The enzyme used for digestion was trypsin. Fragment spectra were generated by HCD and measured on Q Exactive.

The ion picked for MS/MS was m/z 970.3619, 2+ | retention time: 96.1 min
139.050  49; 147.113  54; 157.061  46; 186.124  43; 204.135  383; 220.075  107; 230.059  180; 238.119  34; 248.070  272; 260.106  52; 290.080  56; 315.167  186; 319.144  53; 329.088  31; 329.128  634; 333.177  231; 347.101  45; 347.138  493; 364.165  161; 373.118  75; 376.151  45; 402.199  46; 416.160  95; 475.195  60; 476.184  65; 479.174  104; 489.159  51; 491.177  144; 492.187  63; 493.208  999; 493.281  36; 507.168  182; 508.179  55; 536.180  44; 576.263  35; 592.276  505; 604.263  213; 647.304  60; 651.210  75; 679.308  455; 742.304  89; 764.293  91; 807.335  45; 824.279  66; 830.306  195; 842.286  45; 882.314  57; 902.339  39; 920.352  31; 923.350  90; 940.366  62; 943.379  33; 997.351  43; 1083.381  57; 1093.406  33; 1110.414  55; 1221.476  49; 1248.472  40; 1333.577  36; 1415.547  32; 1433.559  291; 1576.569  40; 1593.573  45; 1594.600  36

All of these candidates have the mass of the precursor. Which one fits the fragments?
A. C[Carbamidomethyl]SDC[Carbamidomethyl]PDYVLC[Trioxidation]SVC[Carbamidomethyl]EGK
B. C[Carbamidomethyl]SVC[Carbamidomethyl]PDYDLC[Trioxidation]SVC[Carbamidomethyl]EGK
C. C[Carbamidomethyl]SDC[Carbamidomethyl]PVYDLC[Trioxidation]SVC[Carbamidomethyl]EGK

B, which is C[Carbamidomethyl]SVC[Carbamidomethyl]PDYDLC[Trioxidation]SVC[Carbamidomethyl]EGK.

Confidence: fairly high, 90%
Annotation: 147.113 is y1 | 186.124 is y2-H2O | 204.135 is y2 | 220.075 is a2 | 230.059 is b2-H2O | 248.070 is b2 | 260.106 is int VC[Carbamidomethyl] | 290.080 is int C[Carbamidomethyl]E | 315.167 is y3-H2O | 319.144 is a3 | 329.088 is int C[Carbamidomethyl]EG-H2O | 329.128 is b3-H2O | 333.177 is y3 | 347.101 is int C[Carbamidomethyl]EG | 347.138 is b3 | 373.118 is int C[Carbamidomethyl]PD | 376.151 is int PDY | 475.195 is y4-H2O | 476.184 is y4-NH3 | 479.174 is a4 | 489.159 is b4-H2O | 491.177 is int PDYD | 492.187 is int PDYD isotope | 493.208 is y4 | 507.168 is b4 | 508.179 is b4 isotope | 536.180 is int C[Carbamidomethyl]PDY | 592.276 is y5 | 604.263 is int PDYDL | 679.308 is y6 | 830.306 is y7 | 882.314 is b7 | 943.379 is y8 | 1110.414 is b9 | 1221.476 is y10 | 1415.547 is y12-H2O | 1433.559 is y12 | 1576.569 is y13-NH3 | 1593.573 is y13 | 1594.600 is y13 isotope